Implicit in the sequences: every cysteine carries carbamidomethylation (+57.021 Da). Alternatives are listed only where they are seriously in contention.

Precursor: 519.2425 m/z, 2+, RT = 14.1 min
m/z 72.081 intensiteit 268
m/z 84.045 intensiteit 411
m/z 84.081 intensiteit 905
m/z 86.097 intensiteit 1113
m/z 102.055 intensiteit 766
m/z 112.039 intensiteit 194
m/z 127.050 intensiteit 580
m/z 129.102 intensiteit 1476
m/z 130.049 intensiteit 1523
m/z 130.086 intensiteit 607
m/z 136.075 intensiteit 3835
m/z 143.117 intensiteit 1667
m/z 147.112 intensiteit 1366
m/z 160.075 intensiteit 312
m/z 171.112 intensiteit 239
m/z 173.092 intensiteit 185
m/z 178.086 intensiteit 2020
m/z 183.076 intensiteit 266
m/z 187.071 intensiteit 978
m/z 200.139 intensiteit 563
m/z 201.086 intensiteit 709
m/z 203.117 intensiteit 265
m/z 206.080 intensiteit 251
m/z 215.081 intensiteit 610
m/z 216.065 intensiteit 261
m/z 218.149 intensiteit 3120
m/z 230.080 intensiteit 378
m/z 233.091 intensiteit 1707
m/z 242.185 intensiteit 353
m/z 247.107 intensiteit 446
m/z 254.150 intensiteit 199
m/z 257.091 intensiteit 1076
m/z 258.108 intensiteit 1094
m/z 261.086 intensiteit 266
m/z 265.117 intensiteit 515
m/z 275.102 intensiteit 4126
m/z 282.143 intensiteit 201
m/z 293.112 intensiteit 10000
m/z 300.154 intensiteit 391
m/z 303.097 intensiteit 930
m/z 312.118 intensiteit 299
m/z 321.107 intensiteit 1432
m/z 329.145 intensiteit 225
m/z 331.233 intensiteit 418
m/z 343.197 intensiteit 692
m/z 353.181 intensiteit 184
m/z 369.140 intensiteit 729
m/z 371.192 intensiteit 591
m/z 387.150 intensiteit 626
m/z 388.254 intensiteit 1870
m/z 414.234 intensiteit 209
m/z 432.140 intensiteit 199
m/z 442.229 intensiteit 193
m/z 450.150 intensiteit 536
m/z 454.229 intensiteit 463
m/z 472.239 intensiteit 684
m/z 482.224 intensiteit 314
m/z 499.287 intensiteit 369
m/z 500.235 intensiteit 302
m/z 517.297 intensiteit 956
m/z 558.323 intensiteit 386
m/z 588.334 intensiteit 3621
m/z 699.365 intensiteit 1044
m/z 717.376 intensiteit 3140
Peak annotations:
* 84.045 = E-H2O immonium
* 84.081 = K-NH3 immonium
* 86.097 = L/I immonium
* 102.055 = E immonium
* 129.102 = y1-H2O
* 130.049 = a1
* 130.086 = y1-NH3
* 136.075 = Y immonium
* 143.117 = int. GI-CO
* 147.112 = y1
* 171.112 = int. GI
* 173.092 = int. EA-CO
* 183.076 = int. EA-H2O
* 187.071 = int. EG
* 200.139 = y2-H2O
* 201.086 = int. EA
* 218.149 = y2
* 258.108 = int. AEG
* 282.143 = int. EGI-H2O
* 293.112 = a2
* 300.154 = int. EGI
* 303.097 = b2-H2O
* 321.107 = b2
* 331.233 = y3
* 371.192 = int. AEGI
* 387.150 = int. EAEG
* 388.254 = y4
* 432.140 = b3-H2O
* 450.150 = b3
* 499.287 = y5-H2O
* 517.297 = y5
* 588.334 = y6
* 699.365 = y7-H2O
* 717.376 = y7
Rank 1: [Acetyl]-DYEAEGIAK [70%]
Neutral mass: 1036.470 Da

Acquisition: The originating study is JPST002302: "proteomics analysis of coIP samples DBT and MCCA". The sample was prepared from Mus musculus. Experimental condition: treatment: anti-MCCA antibody pull-down. Peptides were generated by digestion with trypsin. Acquisition: HCD on Q Exactive.